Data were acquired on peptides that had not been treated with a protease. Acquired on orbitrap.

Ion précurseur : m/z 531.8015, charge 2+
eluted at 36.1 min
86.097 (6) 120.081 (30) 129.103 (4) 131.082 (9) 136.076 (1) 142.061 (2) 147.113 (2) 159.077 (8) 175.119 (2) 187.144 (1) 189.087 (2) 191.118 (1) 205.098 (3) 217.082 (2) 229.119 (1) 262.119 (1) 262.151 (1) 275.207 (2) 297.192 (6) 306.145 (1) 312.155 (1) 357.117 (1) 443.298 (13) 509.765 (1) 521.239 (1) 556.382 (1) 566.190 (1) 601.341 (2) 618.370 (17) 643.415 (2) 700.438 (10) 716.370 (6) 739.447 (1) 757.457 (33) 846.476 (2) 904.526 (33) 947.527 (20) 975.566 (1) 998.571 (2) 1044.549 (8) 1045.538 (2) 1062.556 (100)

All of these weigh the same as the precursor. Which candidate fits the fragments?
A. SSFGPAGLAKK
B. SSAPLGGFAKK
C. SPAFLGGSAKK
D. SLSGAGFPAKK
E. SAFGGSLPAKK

Candidate E. Match counts for b and y ions: 3 for A, 3 for B, 3 for C, 4 for D and 11 for E.

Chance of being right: 99%
Ions assigned:
ion	m/z
y1	147.113
y2	275.207
y4	443.298
y5	556.382
y6	643.415
y7	700.438
y8	757.457
y9	904.526
y10	975.566
b2	159.077
b3	306.145
y1-H2O	129.103
y8-H2O	739.447
a2	131.082
int FG	205.098
int FGG	262.119
int PAK	297.192
immonium L/I	86.097
immonium F	120.081